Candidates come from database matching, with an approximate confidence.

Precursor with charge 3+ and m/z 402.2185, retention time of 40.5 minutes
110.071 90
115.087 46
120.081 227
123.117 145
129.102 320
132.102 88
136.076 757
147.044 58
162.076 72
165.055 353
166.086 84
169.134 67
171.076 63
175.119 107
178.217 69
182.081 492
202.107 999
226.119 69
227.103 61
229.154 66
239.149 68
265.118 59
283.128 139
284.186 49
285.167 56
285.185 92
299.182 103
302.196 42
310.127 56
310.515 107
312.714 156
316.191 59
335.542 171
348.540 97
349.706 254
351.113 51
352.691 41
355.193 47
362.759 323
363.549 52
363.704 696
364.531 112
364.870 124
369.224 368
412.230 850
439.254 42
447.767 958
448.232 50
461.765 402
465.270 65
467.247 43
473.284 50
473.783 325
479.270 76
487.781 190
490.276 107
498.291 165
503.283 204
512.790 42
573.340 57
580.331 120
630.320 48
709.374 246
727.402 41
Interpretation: RRNGLEPVTY
Conf.: 0.99
Modifications: none; Chemical formula: C52H85N17O16; Monoisotopic mass: 1203.6360 Da; Mass error: -1.9 ppm; Matched intensity: 36%; Cleavages seen: 5 of 9; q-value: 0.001; Protein match: Rho-related GTP-binding protein RhoD (RHOD, O00212); Residues: 144-153; Taxon: Homo sapiens; Order not shown by the fragments: R1-L5
Annotation: 136.076 imm(Y) | 182.081 y1 | 265.118 y2-H2O | 283.128 y2 | 299.182 b5++ | 355.193 b6-NH3++ | 363.704 b6++ | 412.230 b7++ | 439.254 int(LEPV) | 461.765 b8++ | 467.247 b4-NH3 | 503.283 b9-H2O++ | 580.331 b5-NH3 | 709.374 b6-NH3

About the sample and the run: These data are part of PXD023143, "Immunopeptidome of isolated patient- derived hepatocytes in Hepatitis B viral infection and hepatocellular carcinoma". Species of origin: Homo sapiens. Recorded for this sample: extract: HLA-I bound peptides (immunoprecipitation). Protease treatment was omitted before the peptides were measured. The measurements used Orbitrap Fusion Lumos as the mass spectrometer and HCD for fragmentation.